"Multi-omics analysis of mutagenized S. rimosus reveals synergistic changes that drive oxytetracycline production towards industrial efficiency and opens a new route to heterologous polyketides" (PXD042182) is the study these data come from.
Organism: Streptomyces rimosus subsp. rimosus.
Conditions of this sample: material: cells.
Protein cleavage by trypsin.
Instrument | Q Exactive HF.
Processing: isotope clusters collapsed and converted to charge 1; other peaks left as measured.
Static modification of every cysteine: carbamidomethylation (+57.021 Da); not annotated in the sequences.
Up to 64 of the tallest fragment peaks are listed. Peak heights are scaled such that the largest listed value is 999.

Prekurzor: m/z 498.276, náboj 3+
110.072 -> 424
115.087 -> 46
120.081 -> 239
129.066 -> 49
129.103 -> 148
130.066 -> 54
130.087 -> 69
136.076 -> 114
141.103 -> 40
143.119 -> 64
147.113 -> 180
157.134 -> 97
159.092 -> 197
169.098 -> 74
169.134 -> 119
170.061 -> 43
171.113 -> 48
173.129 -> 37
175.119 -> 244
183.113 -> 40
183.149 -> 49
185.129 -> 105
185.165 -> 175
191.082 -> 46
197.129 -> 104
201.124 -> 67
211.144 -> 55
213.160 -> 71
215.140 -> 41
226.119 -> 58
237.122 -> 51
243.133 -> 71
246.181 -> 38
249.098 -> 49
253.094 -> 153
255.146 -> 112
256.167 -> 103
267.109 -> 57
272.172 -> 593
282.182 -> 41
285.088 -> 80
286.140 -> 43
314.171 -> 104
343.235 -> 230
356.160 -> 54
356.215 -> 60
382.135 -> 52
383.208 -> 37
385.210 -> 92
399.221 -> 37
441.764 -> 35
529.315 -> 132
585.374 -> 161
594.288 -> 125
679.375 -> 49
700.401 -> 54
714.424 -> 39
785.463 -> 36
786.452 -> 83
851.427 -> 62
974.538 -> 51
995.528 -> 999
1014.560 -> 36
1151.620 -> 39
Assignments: y1 (147.113) | y2 (246.181) | y3 (343.235) | y4 (529.315) | y7 (786.452) | y9 (1014.560) | y10 (1151.620) | b2 (213.160) | b5 (594.288) | b8 (851.427) | y1-H2O (129.103) | y1-NH3 (130.087) | y8-NH3++ (441.764) | a2 (185.165) | internal EHD (382.135) | internal WPV (383.208) | H immonium (110.072) | W immonium (159.092)
Peptide candidates:
* LVEHDISGIWPVK	near certain, 99%
Modified residues: none | Explained intensity: 30% | Bonds covered: 10 of 12 | Protein match: Lysine--tRNA ligase (lysX1, A0ABY3YUJ0) | Residues: 918-930 | Order not fixed by the main ion series: L1-V2, S7-G8